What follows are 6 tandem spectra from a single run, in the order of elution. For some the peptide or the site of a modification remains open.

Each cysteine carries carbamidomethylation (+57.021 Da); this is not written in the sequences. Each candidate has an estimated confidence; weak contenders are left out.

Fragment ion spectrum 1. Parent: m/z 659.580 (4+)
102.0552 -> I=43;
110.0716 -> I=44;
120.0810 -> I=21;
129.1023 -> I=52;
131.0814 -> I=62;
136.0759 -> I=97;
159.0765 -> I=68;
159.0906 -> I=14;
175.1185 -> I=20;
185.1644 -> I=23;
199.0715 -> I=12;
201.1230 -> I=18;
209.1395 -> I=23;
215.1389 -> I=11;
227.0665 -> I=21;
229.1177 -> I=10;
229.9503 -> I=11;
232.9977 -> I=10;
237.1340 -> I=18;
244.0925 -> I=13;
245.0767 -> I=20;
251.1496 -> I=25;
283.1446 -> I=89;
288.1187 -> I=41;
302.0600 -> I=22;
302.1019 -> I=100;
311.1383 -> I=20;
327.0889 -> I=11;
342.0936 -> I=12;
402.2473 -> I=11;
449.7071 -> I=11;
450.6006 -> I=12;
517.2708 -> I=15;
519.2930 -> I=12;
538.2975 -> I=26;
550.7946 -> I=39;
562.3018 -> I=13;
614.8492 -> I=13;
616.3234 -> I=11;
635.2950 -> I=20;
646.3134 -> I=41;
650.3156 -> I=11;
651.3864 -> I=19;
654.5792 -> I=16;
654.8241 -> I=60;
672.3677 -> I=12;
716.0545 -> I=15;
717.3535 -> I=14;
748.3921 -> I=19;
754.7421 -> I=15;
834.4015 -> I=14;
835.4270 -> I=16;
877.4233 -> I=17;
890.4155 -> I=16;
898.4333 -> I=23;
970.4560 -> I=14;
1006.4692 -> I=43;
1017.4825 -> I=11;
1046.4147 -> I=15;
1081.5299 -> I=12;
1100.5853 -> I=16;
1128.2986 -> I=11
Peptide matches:
* EDDESITHHIIDKPSAGHLYLSR picked at isotope +2 (90%)
Peak identities: 102.0552 = a1, 110.0716 = imm(H), 136.0759 = imm(Y), 175.1185 = y1, 227.0665 = b2-H2O, 245.0767 = b2, 342.0936 = b3-H2O, 538.2975 = y4, 550.7946 = y10²⁺, 614.8492 = y11²⁺, 651.3864 = y5, 654.5792 = p-H2O⁴⁺, 654.8241 = p-NH3⁴⁺, 672.3677 = y12²⁺, 835.4270 = y22³⁺, 1046.4147 = b9-H2O, 1100.5853 = y10

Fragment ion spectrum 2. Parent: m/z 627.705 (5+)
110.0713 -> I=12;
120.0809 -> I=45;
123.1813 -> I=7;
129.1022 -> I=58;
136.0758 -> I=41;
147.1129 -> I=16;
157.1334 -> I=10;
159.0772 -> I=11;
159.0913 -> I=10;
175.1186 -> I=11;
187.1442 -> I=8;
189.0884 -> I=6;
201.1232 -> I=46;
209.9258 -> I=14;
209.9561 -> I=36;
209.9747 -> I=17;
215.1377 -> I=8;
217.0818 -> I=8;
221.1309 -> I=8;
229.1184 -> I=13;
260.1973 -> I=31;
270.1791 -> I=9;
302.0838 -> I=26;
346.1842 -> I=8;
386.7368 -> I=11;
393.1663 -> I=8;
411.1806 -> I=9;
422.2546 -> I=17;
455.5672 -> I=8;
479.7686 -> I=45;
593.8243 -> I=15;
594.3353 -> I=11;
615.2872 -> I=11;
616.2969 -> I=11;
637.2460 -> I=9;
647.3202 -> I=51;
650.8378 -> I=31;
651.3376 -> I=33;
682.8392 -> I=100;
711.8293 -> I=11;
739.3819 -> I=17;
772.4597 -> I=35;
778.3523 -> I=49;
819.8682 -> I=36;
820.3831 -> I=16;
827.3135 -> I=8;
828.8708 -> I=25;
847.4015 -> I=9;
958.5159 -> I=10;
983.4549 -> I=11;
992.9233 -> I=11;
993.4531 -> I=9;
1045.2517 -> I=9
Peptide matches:
* WSHVTFEHPATFDTLAM(ox)EENKKEEIK picked at isotope +1 (90%)
Peak identities: 110.0713 = imm(H), 120.0809 = imm(F), 129.1022 = y1-H2O, 147.1129 = y1, 159.0913 = imm(W), 260.1973 = y2, 393.1663 = b3-H2O, 411.1806 = b3, 455.5672 = y11³⁺, 647.3202 = y10²⁺, 650.8378 = y11-CH4SO²⁺, 651.3376 = y11-CH4SO²⁺ M+1, 682.8392 = y11²⁺, 711.8293 = b12-H2O²⁺, 739.3819 = y12²⁺, 778.3523 = b13²⁺, 819.8682 = b14-H2O²⁺, 828.8708 = b14²⁺

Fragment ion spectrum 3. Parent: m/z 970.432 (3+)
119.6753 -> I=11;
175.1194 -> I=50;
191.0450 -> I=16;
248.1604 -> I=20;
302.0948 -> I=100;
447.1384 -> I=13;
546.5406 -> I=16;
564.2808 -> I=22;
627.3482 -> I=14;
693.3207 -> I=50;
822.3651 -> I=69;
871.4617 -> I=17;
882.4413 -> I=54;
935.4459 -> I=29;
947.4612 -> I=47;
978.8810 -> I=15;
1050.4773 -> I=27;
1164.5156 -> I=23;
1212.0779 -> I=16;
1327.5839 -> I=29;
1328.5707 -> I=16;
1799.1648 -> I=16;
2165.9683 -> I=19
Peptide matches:
* QDRPAGSVANNNNQDYNDIEEEM(ox)IR picked at isotope +1 (85%)
Peak identities: 175.1194 = y1, 564.2808 = y4, 693.3207 = y5, 822.3651 = y6, 882.4413 = b9, 935.4459 = y7, 1050.4773 = y8, 1164.5156 = y9, 1327.5839 = y10

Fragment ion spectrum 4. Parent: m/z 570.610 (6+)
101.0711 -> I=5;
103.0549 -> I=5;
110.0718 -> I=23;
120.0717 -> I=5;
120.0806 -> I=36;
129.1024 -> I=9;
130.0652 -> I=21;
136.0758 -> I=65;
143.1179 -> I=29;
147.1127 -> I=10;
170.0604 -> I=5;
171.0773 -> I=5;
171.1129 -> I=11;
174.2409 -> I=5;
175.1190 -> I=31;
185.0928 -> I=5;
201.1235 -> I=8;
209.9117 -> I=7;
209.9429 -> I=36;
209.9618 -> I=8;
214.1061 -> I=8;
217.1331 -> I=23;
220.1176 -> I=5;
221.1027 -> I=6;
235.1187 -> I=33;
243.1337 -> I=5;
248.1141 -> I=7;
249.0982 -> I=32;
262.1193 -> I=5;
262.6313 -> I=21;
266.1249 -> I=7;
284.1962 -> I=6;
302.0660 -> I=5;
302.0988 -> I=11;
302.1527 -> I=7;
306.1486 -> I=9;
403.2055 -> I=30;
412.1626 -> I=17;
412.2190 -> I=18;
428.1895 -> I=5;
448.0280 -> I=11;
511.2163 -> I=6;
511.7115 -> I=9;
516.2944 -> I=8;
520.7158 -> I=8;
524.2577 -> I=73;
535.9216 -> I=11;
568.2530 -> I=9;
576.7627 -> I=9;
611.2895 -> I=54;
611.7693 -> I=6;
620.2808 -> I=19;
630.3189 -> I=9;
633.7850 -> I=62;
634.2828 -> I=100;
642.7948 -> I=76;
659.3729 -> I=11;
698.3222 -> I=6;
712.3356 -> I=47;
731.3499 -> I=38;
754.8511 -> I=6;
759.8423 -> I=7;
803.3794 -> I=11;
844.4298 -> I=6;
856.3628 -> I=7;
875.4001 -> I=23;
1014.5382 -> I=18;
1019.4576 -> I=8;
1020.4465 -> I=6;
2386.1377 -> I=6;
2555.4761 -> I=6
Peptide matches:
* QHYYGSHPSINPFGIIPHGPNIDYTSPHDR picked at isotope +2 (90%)
Peak identities: 101.0711 = a1, 110.0718 = imm(H), 120.0806 = imm(F), 136.0758 = imm(Y), 143.1179 = internal-GI-CO, 171.1129 = internal-GI, 175.1190 = y1, 185.0928 = internal-PS, 201.1235 = internal-SI, 214.1061 = y3²⁺, 235.1187 = internal-HP, 248.1141 = b2-H2O, 249.0982 = b2-NH3, 262.6313 = y4²⁺, 266.1249 = b2, 284.1962 = internal-GII, 302.1527 = internal-PFG, 306.1486 = y5²⁺, 412.1626 = b3-NH3, 412.2190 = internal-PSIN, 520.7158 = b9-NH3²⁺, 524.2577 = y4, 535.9216 = y14³⁺, 576.7627 = b10-H2O²⁺, 611.2895 = y5, 630.3189 = y17³⁺, 633.7850 = b11-H2O²⁺, 634.2828 = b11-NH3²⁺, 642.7948 = b11²⁺, 712.3356 = y6, 754.8511 = y13²⁺, 803.3794 = y14²⁺, 875.4001 = y7

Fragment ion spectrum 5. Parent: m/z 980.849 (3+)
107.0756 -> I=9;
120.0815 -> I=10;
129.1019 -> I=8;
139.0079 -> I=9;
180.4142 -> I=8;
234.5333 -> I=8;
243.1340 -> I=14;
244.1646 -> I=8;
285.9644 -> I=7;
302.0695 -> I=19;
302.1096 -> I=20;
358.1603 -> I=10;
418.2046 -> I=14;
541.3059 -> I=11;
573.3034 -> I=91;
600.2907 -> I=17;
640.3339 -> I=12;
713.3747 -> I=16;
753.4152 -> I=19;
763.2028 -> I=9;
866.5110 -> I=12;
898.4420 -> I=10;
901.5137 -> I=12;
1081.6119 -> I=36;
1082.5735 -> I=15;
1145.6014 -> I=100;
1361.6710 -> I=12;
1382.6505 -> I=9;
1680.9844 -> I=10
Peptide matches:
* IEDIELPEKADVLISEPM(ox)GTLLVNER picked at isotope +1 (90%)
Peak identities: 243.1340 = b2, 358.1603 = b3, 418.2046 = y3, 541.3059 = y10-CH4SO²⁺, 573.3034 = y10²⁺, 600.2907 = b5, 640.3339 = internal-PEKADV, 713.3747 = b6, 901.5137 = y8, 1145.6014 = y10, 1361.6710 = y12

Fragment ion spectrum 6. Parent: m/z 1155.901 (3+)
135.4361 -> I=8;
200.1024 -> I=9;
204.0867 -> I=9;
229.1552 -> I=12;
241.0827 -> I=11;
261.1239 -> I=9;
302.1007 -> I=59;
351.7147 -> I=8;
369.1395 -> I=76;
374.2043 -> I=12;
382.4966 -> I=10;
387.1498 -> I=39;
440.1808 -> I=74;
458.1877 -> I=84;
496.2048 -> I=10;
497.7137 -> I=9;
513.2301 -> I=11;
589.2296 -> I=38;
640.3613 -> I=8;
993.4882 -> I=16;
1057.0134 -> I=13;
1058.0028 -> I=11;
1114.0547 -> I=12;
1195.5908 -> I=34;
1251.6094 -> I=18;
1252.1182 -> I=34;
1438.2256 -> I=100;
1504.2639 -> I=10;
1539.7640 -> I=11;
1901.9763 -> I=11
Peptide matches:
* EEQAMPYLLYLQGGPGFEGPRPSEASGWIQR picked at isotope +2 (55%)
Peak identities: 200.1024 = internal-QA, 241.0827 = b2-H2O, 261.1239 = internal-PY, 369.1395 = b3-H2O, 374.2043 = internal-PYL, 387.1498 = b3, 440.1808 = b4-H2O, 458.1877 = b4, 589.2296 = b5, 1057.0134 = y20²⁺, 1438.2256 = y26²⁺

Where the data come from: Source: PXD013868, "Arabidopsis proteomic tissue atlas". Material from Arabidopsis thaliana was analysed. Experimental condition: strain: Columbia-0; genotype: wild type. The peptides come from proteins digested with trypsin. Spectra were recorded on Q Exactive HF using HCD fragmentation.